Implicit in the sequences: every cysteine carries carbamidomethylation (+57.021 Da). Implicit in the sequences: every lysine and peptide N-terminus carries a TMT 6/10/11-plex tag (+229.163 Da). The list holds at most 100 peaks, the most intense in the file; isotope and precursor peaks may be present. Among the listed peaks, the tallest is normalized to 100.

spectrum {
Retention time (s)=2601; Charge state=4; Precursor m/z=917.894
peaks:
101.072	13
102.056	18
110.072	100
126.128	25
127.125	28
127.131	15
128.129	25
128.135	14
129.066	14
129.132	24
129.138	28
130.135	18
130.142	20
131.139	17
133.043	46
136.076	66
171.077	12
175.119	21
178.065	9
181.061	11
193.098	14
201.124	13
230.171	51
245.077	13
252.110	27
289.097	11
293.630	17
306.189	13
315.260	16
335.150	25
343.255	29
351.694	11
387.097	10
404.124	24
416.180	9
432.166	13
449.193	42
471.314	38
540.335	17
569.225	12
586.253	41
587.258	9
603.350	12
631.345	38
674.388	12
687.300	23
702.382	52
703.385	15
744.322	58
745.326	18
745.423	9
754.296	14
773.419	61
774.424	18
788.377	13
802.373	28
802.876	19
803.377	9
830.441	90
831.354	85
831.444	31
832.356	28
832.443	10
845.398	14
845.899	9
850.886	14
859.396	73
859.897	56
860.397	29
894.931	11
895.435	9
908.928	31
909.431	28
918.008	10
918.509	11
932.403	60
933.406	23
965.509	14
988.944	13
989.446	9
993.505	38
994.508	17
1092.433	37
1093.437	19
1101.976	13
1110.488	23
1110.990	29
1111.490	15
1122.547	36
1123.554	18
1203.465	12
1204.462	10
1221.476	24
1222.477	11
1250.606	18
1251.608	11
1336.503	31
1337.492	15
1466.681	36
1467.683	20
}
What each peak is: 175.119 -> y(1) | 335.150 -> y(2) | 449.193 -> y(3) | 586.253 -> y(4) | 293.630 -> y(4)²⁺ | 687.300 -> y(5) | 744.322 -> y(6) | 831.354 -> y(7) | 416.180 -> y(7)²⁺ | 932.403 -> y(8) | 1092.433 -> y(9) | 1221.476 -> y(10) | 1336.503 -> y(11) | 343.255 -> b(1) | 471.314 -> b(2) | 631.345 -> b(3) | 702.382 -> b(4) | 773.419 -> b(5) | 830.441 -> b(6) | 993.505 -> b(7) | 1122.547 -> b(8) | 1250.606 -> b(9) | 1466.681 -> b(11) | 802.373 -> b(12)²⁺ | 859.396 -> b(13)²⁺ | 908.928 -> b(14)²⁺ | 988.944 -> b(15)²⁺ | 1110.488 -> b(17)²⁺ | 432.166 -> y(3)-NH3 | 569.225 -> y(4)-NH3 | 1203.465 -> y(10)-H2O | 850.886 -> b(13)-NH3²⁺ | 1101.976 -> b(17)-NH3²⁺ | 315.260 -> a(1) | 603.350 -> a(3) | 674.388 -> a(4) | 745.423 -> a(5) | 965.509 -> a(7) | 129.066 -> int(AG) | 245.077 -> int(DE) | 252.110 -> int(HN) | 289.097 -> int(QC) | 404.124 -> int(CQD) | 101.072 -> imm Q | 102.056 -> imm E | 110.072 -> imm H | 133.043 -> imm C(cam) | 136.076 -> imm Y | 230.171 -> whole tag | 126.128 -> tag reporter | 127.125 -> tag reporter | 127.131 -> tag reporter | 128.129 -> tag reporter | 128.135 -> tag reporter | 129.132 -> tag reporter | 129.138 -> tag reporter | 130.135 -> tag reporter | 130.142 -> tag reporter | 131.139 -> tag reporter | 587.258 -> y(4) iso1 | 703.385 -> b(4) iso1 | 745.326 -> y(6) iso1 | 774.424 -> b(5) iso1 | 802.876 -> b(12)²⁺ iso1 | 803.377 -> b(12)²⁺ iso2 | 831.444 -> b(6) iso1 | 832.356 -> y(7) iso1 | 832.443 -> b(6) iso2 | 859.897 -> b(13)²⁺ iso1 | 860.397 -> b(13)²⁺ iso2 | 909.431 -> b(14)²⁺ iso1 | 933.406 -> y(8) iso1 | 989.446 -> b(15)²⁺ iso1 | 994.508 -> b(7) iso1 | 1093.437 -> y(9) iso1 | 1110.990 -> b(17)²⁺ iso1 | 1111.490 -> b(17)²⁺ iso2 | 1123.554 -> b(8) iso1 | 1204.462 -> y(10)-H2O iso1 | 1222.477 -> y(10) iso1 | 1251.608 -> b(9) iso1 | 1467.683 -> b(11) iso1
Candidate: IQCAAGYEQSEHNVCQDIDECTSGTHNCR
Estimated probability: 99%
Theoretical neutral mass: 3667.5347 Da
Explained intensity: 91%
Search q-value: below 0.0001
Protein match: EGF-containing fibulin-like extracellular matrix protein 1 (Efemp1, Q8BPB5)
Protein's organism: Mus musculus
Measured neutral mass: 3667.547 Da
Residues the ladder does not order: S10-E11, Q16-D17

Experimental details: Species sampled: Mus musculus. Protease for the digest: trypsin. Instrument for these spectra: Q Exactive HF.